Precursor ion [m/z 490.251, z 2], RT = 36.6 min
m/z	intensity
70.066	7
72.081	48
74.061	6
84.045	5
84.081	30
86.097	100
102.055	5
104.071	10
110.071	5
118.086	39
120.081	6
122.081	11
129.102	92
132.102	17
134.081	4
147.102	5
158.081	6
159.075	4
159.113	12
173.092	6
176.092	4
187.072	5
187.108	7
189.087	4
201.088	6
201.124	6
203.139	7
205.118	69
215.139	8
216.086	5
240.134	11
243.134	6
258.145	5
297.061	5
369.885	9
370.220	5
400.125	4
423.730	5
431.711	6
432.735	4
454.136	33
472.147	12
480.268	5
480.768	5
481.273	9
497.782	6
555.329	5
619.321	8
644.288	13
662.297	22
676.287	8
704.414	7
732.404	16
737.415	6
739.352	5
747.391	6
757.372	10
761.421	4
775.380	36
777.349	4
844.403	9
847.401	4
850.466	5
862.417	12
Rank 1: KEESSTLSV (confidence 99%)
Theoretical neutral mass: 978.4870 Da
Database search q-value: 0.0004
Source protein: F-box only protein 5 (FBXO5, Q9UKT4)
Organism: Homo sapiens
Observed mass: 978.487 Da
Fragment annotation:
72.081	imm(V)
74.061	imm(T)
84.045	imm(E-H2O)
84.081	imm(K-NH3)
86.097	imm(L/I)
102.055	imm(E)
118.086	y1
187.108	y2-H2O
189.087	ST internal
201.124	LS internal
205.118	y2
215.139	TL internal
240.134	b2-H2O
258.145	b2
431.711	b8²⁺
644.288	b6-H2O
662.297	b6
747.391	a7
757.372	b7-H2O
775.380	b7
844.403	b8-H2O
862.417	b8

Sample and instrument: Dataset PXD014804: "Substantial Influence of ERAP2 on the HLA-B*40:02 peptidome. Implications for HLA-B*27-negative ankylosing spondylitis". The sample was prepared from Homo sapiens. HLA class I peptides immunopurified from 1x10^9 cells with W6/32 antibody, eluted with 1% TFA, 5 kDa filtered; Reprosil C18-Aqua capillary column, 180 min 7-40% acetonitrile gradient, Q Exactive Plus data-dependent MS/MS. Experimental condition: strain: HMy2.C1R transfected with HLA-B*40:02; material: B lymphoblastoid cells; extract: HLA class I-bound peptides (W6/32 immunoaffinity, acid elution). No enzymatic digestion preceded the measurement of these peptides. Fragment ions were generated by HCD.